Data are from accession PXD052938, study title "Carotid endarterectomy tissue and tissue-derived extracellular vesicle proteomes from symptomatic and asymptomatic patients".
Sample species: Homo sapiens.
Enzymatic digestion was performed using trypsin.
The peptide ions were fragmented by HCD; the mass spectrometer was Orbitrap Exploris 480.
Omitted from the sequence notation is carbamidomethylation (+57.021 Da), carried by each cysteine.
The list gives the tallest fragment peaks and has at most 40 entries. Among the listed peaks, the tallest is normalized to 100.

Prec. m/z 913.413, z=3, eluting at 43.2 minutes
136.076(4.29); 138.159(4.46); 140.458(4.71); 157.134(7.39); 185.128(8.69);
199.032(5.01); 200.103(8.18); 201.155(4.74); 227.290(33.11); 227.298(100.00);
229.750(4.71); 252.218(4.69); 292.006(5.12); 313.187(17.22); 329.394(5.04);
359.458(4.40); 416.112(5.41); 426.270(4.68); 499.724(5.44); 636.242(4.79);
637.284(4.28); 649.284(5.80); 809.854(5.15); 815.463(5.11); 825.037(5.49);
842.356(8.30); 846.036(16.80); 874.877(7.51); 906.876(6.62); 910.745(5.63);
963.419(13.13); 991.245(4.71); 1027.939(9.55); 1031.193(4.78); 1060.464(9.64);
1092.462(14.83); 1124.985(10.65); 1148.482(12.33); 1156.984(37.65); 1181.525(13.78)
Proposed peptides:
- IAQLEEELEEEQGNM(ox)EAM(ox)SDRVR: 90%
Theoretical neutral mass: 2737.2171 Da | Intensity explained: 36% | Neutral mass: 2737.217 Da | Order not shown by the fragments: I1-A2, E10-Q12, G13-R23
Explained peaks: 157.134 a2+; 185.128 b2+; 313.187 b3+; 426.270 b4+; 649.284 y11++; 842.356 y14++; 874.877 y15-CH4SO++; 906.876 y15++; 963.419 y16++; 1027.939 y17++; 1060.464 y18-CH4SO++; 1092.462 y18++; 1124.985 y19-CH4SO++; 1156.984 y19++